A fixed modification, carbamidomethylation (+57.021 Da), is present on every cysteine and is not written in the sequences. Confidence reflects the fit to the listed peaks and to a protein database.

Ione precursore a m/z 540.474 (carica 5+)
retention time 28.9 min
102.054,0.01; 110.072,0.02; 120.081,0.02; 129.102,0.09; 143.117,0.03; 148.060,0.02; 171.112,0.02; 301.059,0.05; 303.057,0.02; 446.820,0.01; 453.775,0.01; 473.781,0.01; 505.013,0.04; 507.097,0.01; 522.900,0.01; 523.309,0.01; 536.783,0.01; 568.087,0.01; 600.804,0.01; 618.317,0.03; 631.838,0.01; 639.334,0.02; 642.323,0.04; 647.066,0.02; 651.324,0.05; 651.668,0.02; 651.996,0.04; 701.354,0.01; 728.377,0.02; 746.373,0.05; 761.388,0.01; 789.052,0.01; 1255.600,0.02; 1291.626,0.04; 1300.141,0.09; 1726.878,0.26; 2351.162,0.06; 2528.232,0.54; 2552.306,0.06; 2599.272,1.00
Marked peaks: y(1) = 148.06, y(5) = 618.32, y(6) = 746.37, y(22) = 2528.23, y(23) = 2599.27, y(23)^2 = 1300.14, b(2) = 171.11, b(16) = 1726.88, b(18)^3 = 651.67, b(21) = 2351.16, y(6)-18 = 728.38, y(22)-18^2 = 1255.60, y(23)-17^2 = 1291.63, a(2) = 143.12, immonium E = 102.05
Best candidate: VAEGLATRREGMRANNPEQNRLSE, probable
Modified residues: none | Molecular formula: C108H184N40O39S | Calculated mass: 2697.3365 Da | Cleavages seen: 7 of 23 | Stretches of unproven order: E3-N16, P17-E18, N20-R21, L22-S23

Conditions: The material is from Mus musculus. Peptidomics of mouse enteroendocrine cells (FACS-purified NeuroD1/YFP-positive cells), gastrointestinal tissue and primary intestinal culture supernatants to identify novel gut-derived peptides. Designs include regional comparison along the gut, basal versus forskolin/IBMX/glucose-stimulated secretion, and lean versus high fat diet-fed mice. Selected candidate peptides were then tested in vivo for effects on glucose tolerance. Enzyme: none (no digestion step). Measurements were performed with Q Exactive as the instrument.